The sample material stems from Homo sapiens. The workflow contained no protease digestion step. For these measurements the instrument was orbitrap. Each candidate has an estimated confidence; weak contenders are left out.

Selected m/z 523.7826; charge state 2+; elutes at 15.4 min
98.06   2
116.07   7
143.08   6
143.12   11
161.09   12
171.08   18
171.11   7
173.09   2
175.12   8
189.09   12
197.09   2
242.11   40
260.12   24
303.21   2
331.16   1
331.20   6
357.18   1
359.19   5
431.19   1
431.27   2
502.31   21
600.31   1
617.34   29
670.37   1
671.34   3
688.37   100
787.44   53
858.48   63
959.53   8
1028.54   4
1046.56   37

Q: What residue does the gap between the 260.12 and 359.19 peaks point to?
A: The two peaks differ by 99.07; this matches valine (V), residue mass 99.07.

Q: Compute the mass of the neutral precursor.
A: Computed: 1045.551 Da. Method: (m/z − 1.00728) × 2.

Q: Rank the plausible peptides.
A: STAVADAQKR
Confidence: 0.99

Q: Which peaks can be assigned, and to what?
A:
143.12  int(AV-CO)
161.09  a2+
171.08  b2-H2O+
171.11  int(AV)
173.09  int(TA)
175.12  y1+
189.09  b2+
242.11  b3-H2O+
260.12  b3+
303.21  y2+
331.20  a4+
357.18  int(AVAD)
359.19  b4+
431.27  y3+
502.31  y4+
600.31  y5-NH3+
617.34  y5+
670.37  y6-H2O+
671.34  y6-NH3+
688.37  y6+
787.44  y7+
858.48  y8+
959.53  y9+
1046.56  p+

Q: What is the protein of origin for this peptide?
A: SAP30-binding protein (SAP30BP, Q9UHR5), residues 244 to 253.

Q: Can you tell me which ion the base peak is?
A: The peak at m/z 688.37 is y6+: the last 6 residues (ADAQKR), charge 1+.